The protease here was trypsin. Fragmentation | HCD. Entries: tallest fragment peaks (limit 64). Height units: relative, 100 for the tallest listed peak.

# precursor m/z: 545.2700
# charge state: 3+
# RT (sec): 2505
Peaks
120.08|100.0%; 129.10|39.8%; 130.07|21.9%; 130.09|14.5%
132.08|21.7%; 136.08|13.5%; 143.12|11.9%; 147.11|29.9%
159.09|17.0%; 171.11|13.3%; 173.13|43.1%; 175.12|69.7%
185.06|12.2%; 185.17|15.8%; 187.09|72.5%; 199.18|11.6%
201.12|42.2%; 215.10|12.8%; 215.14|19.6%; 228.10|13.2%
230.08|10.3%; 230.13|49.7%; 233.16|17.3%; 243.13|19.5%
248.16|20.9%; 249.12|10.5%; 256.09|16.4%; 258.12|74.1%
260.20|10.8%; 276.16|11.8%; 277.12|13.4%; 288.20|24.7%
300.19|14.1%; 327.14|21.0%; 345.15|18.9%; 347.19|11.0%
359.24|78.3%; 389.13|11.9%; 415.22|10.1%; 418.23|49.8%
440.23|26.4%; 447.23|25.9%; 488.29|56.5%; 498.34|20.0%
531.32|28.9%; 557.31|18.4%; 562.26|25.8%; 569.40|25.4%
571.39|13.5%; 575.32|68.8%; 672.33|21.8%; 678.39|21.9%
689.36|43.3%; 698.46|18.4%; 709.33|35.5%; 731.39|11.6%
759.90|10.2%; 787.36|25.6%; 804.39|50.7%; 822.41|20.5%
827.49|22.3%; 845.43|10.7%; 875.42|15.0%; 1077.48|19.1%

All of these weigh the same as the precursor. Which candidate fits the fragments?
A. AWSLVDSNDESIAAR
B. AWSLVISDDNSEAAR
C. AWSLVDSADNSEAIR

Answer: C

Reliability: probable
Ions assigned: 175.12: y1, 288.20: y2, 359.24: y3, 488.29: y4, 575.32: y5, 689.36: y6, 804.39: y7, 875.42: y8, 1077.48: y10, 258.12: b2, 345.15: b3, 557.31: b5, 672.33: b6, 787.36: y7-NH3, 327.14: b3-H2O, 440.23: b4-H2O, 230.13: a2, 173.13: int(SL-CO), 201.12: int(SL), 215.10: int(VD), 230.08: int(DN), 300.19: int(SLV), 389.13: int(DSAD), 415.22: int(SLVD), 159.09: immonium W